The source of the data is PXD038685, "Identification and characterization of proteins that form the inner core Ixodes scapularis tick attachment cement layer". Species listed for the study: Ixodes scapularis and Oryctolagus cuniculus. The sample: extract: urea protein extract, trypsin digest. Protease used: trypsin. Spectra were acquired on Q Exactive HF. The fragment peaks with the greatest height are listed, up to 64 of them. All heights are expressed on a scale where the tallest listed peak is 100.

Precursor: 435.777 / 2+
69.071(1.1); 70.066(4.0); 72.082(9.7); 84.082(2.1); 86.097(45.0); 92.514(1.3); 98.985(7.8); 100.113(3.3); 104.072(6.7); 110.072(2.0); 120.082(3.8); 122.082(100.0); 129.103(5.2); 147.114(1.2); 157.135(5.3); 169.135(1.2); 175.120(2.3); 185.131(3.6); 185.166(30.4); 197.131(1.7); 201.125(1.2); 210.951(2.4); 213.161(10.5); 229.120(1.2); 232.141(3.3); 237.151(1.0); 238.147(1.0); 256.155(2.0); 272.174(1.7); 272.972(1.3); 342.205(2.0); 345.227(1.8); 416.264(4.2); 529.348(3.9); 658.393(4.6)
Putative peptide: IVEIAIGR, probability 0.99
Explained intensity: 46%; Bond coverage: 6 of 7; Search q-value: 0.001; Organism: Ixodes scapularis; Neutral mass: 869.539 Da
Labelled peaks: 72.082 = Imm-V, 86.097 = Imm-L/I, 157.135 = int IA-CO, 175.120 = y1, 185.131 = int IA, 185.166 = a2, 201.125 = int VE-CO, 213.161 = b2, 229.120 = int VE, 232.141 = y2, 342.205 = b3, 345.227 = y3, 416.264 = y4, 529.348 = y5, 658.393 = y6